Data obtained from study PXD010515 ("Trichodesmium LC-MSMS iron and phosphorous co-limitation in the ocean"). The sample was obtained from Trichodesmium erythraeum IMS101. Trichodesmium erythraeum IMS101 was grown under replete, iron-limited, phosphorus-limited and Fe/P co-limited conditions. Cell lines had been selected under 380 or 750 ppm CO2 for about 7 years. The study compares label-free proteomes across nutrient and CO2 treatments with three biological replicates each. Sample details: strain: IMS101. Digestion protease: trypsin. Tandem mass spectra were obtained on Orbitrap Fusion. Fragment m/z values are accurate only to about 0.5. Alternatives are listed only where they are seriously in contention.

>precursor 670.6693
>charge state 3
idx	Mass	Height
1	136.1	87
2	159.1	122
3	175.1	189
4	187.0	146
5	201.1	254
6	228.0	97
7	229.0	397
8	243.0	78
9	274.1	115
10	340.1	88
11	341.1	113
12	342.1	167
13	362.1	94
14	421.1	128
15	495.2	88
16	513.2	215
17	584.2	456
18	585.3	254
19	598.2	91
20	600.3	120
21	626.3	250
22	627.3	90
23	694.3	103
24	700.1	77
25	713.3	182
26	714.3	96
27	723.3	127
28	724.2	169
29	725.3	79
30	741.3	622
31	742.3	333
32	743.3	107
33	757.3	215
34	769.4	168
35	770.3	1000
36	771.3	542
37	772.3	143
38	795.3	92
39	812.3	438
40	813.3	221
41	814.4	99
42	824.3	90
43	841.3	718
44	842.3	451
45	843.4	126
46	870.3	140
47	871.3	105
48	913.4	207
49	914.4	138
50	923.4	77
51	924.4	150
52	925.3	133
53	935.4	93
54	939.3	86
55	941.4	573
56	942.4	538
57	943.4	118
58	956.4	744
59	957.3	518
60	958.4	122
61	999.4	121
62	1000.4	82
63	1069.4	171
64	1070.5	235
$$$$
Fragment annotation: 770.3 [y6]; 956.4 [y8]; 841.3 [y7]; 741.3 [b6]; 941.4 [b8 or y16++]; 771.3 [y6 iso1]; 957.3 [y8 iso1]; 584.2 [y4]; 842.3 [y7 iso1]; 812.3 [b7]; 742.3 [b6 iso1]; 626.3 [b5]; 813.3 [b7 iso1]; 513.2 [b4]; 175.1 [y1]; 713.3 [y5]; 1069.4 [y9]; 421.1 [y3 or y7++]; 723.3 [b6-H2O]; 600.3 [y10++]; 274.1 [y2]; 714.3 [y5 iso1]; 795.3 [b14++ or b7-NH3]; 627.3 [b5 iso1]; 824.3 [y7-NH3]; 495.2 [b4-H2O]; 136.1 [immonium Y]; 939.3 [y8-NH3]; 923.4 [b8-H2O]
Peptide: QREVIDAELDAGEYFVR
Certainty: 0.99
PTMs: none
Precursor error: +0.3 ppm
Share of listed intensity explained: 62%
Species: Trichodesmium erythraeum
Measured neutral mass: 2008.986 Da